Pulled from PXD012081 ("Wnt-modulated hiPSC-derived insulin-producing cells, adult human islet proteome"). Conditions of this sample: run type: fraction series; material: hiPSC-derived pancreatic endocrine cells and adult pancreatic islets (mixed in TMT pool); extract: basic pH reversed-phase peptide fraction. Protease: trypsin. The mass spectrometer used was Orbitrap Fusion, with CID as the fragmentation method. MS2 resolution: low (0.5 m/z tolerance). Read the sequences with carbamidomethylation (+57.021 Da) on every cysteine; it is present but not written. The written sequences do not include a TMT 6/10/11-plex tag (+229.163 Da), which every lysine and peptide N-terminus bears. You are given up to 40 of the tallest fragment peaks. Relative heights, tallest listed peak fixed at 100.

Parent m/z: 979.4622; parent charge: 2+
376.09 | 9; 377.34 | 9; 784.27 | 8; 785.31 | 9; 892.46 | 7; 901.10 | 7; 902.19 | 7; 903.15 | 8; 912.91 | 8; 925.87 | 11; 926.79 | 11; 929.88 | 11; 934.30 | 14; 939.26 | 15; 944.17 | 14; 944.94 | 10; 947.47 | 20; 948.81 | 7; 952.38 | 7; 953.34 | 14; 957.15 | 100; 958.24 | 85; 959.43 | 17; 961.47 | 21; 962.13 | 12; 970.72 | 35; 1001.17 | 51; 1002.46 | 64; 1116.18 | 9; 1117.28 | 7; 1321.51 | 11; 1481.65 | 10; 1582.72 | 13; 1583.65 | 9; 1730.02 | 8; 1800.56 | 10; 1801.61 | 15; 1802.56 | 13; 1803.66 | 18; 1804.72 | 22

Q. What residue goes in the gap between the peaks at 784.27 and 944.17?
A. They sit 159.90 apart, and that matches cysteine (C) with carbamidomethylation (residue mass 160.03).

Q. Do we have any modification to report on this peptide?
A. No, there is none to report.

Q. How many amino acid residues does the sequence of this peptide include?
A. 13 amino acid residues.

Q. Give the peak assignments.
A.
  376.09 y1 +K
  784.27 y5
  944.17 y6 +C
  1001.17 y7 +G
  1116.18 y8 +D
  957.15 b6
  939.26 b6-H2O
  1117.28 y8 M+1

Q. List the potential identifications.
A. FTCGFDGCGSTYK
Probability: 99%

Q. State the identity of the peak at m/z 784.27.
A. m/z 784.27, ion y5, the last 5 residues (GSTYK), charge 1+.

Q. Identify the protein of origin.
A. Zinc finger protein Rlf (RLF, Q13129), residues 954 to 966.

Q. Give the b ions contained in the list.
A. b6.

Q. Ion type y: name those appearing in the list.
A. y1, y5, y6, y7 and y8.